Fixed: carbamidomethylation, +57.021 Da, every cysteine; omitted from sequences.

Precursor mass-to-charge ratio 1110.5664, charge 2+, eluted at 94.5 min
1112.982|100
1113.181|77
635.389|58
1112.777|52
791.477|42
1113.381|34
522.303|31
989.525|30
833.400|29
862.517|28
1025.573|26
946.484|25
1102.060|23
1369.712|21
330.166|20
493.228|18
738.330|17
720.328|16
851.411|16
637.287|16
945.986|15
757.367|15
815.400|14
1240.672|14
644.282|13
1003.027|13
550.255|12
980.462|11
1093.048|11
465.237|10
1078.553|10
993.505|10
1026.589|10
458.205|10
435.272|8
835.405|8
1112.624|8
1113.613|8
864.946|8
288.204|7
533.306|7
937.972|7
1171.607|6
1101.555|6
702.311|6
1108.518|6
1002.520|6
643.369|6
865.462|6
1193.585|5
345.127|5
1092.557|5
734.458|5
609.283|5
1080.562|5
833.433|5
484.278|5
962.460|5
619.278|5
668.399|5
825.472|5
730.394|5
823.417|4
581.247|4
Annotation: 288.20 y2 +LR | 435.27 y3 +F | 522.30 y4 +S | 635.39 y5 +L | 734.46 y6 +V | 791.48 y7 +G | 862.52 y8 +A | 1025.57 y9 +Y | 945.99 y17²⁺ | 1002.52 y18²⁺ +L | 330.17 b3 +SEL | 493.23 b4 +Y | 550.26 b5 +G | 637.29 b6 +S | 738.33 b7 +T | 619.28 b6-H2O | 720.33 b7-H2O | 465.24 a4 | 1101.56 precursor-H2O²⁺ | 1102.06 precursor-NH3²⁺ | 946.48 y17²⁺+i | 1003.03 y18²⁺+i
Assignment: SELYGSTVEQTYAGVLSFLR - 99%
Chemical formula: C100H154N24O33; Error: +3.3 ppm; From protein: Agmatinase (EDS130_LOCUS6374, A0A815MEW9); Precursor neutral mass: 2219.118 Da; Order not shown by the fragments: S1-E2, V8-T11, L19-R20

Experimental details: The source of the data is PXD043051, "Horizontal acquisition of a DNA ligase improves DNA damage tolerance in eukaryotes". The sample was prepared from Adineta vaga. Conditions of this sample: material: whole animal soluble protein extract. Proteins were cut into peptides with trypsin. For these measurements the instrument was timsTOF Pro.